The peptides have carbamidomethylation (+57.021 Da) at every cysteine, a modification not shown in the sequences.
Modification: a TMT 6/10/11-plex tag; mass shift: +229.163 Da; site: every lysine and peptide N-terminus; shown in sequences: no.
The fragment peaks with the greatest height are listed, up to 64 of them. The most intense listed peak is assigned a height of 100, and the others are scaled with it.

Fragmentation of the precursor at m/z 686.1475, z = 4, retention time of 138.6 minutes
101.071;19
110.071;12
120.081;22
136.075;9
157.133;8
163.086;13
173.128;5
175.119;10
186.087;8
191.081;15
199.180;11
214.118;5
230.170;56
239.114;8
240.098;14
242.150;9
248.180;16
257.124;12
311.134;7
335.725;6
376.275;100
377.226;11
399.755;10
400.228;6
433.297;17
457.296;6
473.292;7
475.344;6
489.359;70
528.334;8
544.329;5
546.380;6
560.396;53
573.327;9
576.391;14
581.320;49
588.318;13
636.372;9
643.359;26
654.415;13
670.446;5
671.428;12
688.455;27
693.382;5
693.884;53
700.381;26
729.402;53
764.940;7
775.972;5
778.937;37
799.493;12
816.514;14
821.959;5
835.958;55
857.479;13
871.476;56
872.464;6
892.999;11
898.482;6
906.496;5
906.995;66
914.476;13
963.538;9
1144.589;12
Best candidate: GLGADGVDKDAVNAAIQQAIK
Confidence: almost certain, 99%
Competing matches: none close
Modified residues: only the fixed ones
Theoretical neutral mass: 2740.5692 Da
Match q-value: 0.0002
Residues whose order the peaks leave open: G1-G3, V7-D8
Fragment assignments: y1 = 376.275 | y2 = 489.359 | y3 = 560.396 | y4 = 688.455 | y5 = 816.514 | b3 = 457.296 | b4 = 528.334 | b5 = 643.359 | b6 = 700.381 | b8 = 914.476 | b9++ = 636.372 | b10++ = 693.884 | b11++ = 729.402 | b12++ = 778.937 | b13++ = 835.958 | b14++ = 871.476 | b15++ = 906.995 | b16++ = 963.538 | y4-H2O = 670.446 | y4-NH3 = 671.428 | y5-NH3 = 799.493 | b15-NH3++ = 898.482 | int NA = 186.087 | int VN = 214.118 | int IQ = 242.150 | int QQ = 257.124 | int DK = 473.292 | int KDA = 544.329 | int DKD = 588.318 | Q immonium = 101.071 | cleaved tag = 230.170

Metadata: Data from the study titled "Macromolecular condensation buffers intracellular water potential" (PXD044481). Sample organism: Mus musculus. Primary mouse lung fibroblasts were adapted for two weeks to different temperatures and medium osmolarities to study proteome and phosphoproteome adaptation to changes in water potential. Ten samples (five conditions in duplicate) were TMT-labelled, pooled and fractionated. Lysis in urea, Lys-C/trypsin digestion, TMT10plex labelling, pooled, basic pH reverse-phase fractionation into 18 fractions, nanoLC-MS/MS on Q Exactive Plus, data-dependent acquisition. Conditions of this sample: material: primary lung fibroblasts; tmt channels: control, hypoosmotic, hyperosmotic, low temperature, high temperature (duplicates) mixed in one run. The peptides come from proteins digested with trypsin. These are HCD spectra.